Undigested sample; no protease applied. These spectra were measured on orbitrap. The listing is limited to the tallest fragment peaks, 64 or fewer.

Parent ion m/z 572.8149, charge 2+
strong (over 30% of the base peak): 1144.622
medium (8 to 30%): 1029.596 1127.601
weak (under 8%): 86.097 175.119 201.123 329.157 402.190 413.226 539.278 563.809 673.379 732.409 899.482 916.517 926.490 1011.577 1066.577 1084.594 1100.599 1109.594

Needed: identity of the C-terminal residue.
That is arginine (R).

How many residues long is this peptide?
It contains 9 residues.

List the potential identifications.
1. DLSRFIHTR [0.99]

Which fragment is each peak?
86.097 = immonium L/I, 175.119 = y1, 201.123 = a2, 413.226 = y3, 563.809 = prec-H2O 2+, 673.379 = y5, 732.409 = b6, 899.482 = y7-NH3, 916.517 = y7, 1011.577 = y8-H2O, 1029.596 = y8, 1144.622 = prec

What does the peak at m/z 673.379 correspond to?
m/z 673.379 is y5: the last 5 residues (FIHTR), charge 1+.

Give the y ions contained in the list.
y1, y3, y5, y7 and y8.

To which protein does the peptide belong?
Serine/threonine-protein kinase ULK3 (ULK3, Q6PHR2), residues 98 to 106.

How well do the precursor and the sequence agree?
Calc. m/z 572.8147, error +0.3 ppm.